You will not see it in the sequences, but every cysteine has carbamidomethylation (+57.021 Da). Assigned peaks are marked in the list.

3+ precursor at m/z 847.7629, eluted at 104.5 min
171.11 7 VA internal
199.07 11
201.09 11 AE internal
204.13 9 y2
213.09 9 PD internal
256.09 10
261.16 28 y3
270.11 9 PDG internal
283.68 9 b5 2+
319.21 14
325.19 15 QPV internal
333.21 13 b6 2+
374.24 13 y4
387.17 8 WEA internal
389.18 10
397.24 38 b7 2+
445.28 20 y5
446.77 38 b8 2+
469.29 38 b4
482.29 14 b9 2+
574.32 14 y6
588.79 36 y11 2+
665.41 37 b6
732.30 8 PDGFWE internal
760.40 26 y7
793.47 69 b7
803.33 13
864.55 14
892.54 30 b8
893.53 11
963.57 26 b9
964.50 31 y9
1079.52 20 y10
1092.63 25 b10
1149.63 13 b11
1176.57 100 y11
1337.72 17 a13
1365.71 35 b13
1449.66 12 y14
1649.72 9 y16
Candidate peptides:
1) LRAQPVQVAEGSEPDGFWEALGGK: near certain
Modifications: none
Formula: C113H173N31O36
Calculated monoisotopic mass: 2540.2660 Da
Error: +0.4 ppm
Backbone bonds with an ion: 17 of 23
Species: Homo sapiens
Precursor neutral mass: 2540.267 Da
Cleavage: one end was not made by the enzyme

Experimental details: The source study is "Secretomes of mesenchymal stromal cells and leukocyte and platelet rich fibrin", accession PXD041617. Sample origin: Homo sapiens. The sample: material: L-PRF conditioned medium; extract: conditioned medium, 3 kDa ultrafiltration. The proteins were cleaved with trypsin. Run on LTQ Orbitrap Elite, fragmented with HCD.